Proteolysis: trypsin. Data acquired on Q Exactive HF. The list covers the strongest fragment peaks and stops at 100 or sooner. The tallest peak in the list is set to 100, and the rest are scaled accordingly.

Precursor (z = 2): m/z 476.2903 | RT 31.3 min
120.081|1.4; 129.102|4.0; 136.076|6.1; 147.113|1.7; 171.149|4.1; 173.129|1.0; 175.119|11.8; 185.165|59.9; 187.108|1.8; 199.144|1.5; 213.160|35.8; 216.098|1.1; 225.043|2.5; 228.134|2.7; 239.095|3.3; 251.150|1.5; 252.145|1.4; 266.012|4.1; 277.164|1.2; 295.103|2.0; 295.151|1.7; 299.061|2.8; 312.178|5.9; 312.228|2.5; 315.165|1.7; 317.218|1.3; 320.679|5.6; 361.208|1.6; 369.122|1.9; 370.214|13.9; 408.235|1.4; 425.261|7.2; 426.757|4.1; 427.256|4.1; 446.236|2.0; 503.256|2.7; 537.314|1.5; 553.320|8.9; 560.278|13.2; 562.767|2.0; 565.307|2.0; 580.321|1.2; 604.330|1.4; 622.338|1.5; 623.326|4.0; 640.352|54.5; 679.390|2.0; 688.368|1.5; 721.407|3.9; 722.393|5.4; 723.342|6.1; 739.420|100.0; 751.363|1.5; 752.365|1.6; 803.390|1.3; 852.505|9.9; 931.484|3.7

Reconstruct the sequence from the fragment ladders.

Since the precursor at m/z 476.2903 has charge 2+, its neutral mass is 950.566 Da.

Stepping through the y ions from the C-terminus, beginning from water plus a proton (19.018):
y1 175.119: +156.101 = R
y2 312.178: +137.059 = H
y3 425.261: +113.083 = L/I
y4 553.320: +128.059 = Q
y5 640.352: +87.032 = S
y6 739.420: +99.068 = V
y7 852.505: +113.085 = L/I
Spacing between the final y ion and MH+: 99.07 = V

The b ions, taken from the N-terminus, build up from a proton (1.007):
b2 213.160: +212.153 = a gap that may be L/I + V (this step gives no order)
b3 312.228: +99.068 = V

For the matched peptide, VIVSQLHR, the calculated mass is 950.566 Da. The masses do not tell L from I, so that choice is not read from the ladders.

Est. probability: 99%
Peaks accounted for: 175.12 y1; 312.18 y2; 425.26 y3; 553.32 y4; 277.16 y4^2+; 640.35 y5; 320.68 y5^2+; 739.42 y6; 370.21 y6^2+; 852.51 y7; 426.76 y7^2+; 213.16 b2; 312.23 b3; 295.15 y2-NH3; 408.24 y3-NH3; 622.34 y5-H2O; 623.33 y5-NH3; 721.41 y6-H2O; 722.39 y6-NH3; 361.21 y6-H2O^2+; 185.17 a2; 187.11 int VS; 216.10 int SQ; 251.15 int LH; 315.17 int VSQ; 427.26 y7^2+ 13C